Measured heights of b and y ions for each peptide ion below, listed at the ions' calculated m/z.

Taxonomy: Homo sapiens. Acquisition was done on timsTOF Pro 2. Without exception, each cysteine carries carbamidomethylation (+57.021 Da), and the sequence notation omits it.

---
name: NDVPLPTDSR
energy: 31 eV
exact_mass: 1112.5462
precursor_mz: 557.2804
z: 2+
mass_to_charge: [230.077, 262.151, 329.146, 377.178, 539.282, 575.278, 688.362, 785.415, 884.484]
int: [238, 124, 154, 265, 74, 487, 138, 1000, 70]
assignment: ["b2", "y2", "b3", "y3", "b5", "y5", "y6", "y7", "y8"]

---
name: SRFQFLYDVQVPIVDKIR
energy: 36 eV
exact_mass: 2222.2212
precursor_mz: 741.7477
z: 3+
mass_to_charge: [372.242, 390.214, 391.209, 416.298, 420.769, 470.303, 471.745, 519.267, 529.259, 531.325, 578.793, 630.393, 642.822, 666.336, 692.356, 743.477, 779.420, 840.530, 939.599, 942.483, 968.520, 1057.510, 1067.657, 1156.579, 1284.637, 1383.706]
int: [491, 286, 317, 137, 553, 385, 93, 230, 522, 75, 137, 348, 255, 491, 174, 205, 168, 1000, 168, 280, 174, 354, 68, 180, 428, 298]
assignment: ["y6^2", "b6^2", "b3", "y3", "y7^2", "y8^2", "b7^2", "b4", "b8^2", "y4", "b9^2", "y5", "b10^2", "b5", "b11^2", "y6", "b6", "y7", "y8", "b7", "b16^2", "b8", "y9", "b9", "b10", "b11"]

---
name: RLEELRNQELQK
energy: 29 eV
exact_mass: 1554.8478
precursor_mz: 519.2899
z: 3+
mass_to_charge: [388.255, 399.235, 456.257, 514.796, 520.286, 528.278, 579.317, 584.807, 641.349, 641.362, 643.839, 705.378, 797.463, 911.506, 1168.607, 1281.691]
int: [242, 462, 197, 811, 697, 1000, 83, 530, 811, 318, 371, 174, 167, 167, 76, 424]
assignment: ["y3", "b3", "b7^2", "y8^2", "b8^2", "b4", "y9^2", "b9^2", "b10^2", "b5", "y10^2", "b11^2", "b6", "b7", "b9", "b10"]